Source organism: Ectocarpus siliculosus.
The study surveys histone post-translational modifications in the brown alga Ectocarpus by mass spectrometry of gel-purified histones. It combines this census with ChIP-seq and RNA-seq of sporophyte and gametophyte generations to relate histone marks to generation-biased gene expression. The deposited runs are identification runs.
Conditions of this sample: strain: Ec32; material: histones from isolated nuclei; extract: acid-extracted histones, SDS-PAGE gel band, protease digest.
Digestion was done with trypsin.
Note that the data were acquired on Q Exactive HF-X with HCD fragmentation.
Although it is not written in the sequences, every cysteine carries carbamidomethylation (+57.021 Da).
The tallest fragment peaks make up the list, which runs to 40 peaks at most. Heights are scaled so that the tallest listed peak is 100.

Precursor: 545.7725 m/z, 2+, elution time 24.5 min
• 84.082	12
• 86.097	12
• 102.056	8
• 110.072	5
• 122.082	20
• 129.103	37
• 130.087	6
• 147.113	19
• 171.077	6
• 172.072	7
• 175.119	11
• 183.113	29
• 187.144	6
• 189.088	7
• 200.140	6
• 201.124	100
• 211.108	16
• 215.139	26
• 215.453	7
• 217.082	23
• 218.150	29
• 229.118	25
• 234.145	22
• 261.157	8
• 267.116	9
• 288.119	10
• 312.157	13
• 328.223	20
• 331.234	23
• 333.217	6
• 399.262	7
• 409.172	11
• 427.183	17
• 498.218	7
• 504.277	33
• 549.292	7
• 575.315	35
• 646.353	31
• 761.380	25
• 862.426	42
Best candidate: EVTDAAGNVSK
Match confidence: confident
Chemical formula: C44H75N13O19 | Precursor mass error: +0.2 ppm | Intensity explained: 67% | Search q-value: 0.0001 | Source protein: Elongation factor 3 (Esi_0003_0273, D7FW62) | Protein's organism: Ectocarpus siliculosus | Measured neutral mass: 1089.530 Da | Order not shown by the fragments: E1-V2, G7-N8
Explained peaks: imm K-NH3 at 84.08; a1 at 102.06; y1-H2O at 129.10; y1-NH3 at 130.09; y1 at 147.11; GN internal at 172.07; TD-CO internal at 189.09; a2 at 201.12; b2-H2O at 211.11; TD internal at 217.08; b2 at 229.12; y2 at 234.15; TDA internal at 288.12; b3-H2O at 312.16; y3 at 333.22; b4-H2O at 427.18; b5-H2O at 498.22; y5 at 504.28; y6 at 575.32; y7 at 646.35; y8 at 761.38; y9 at 862.43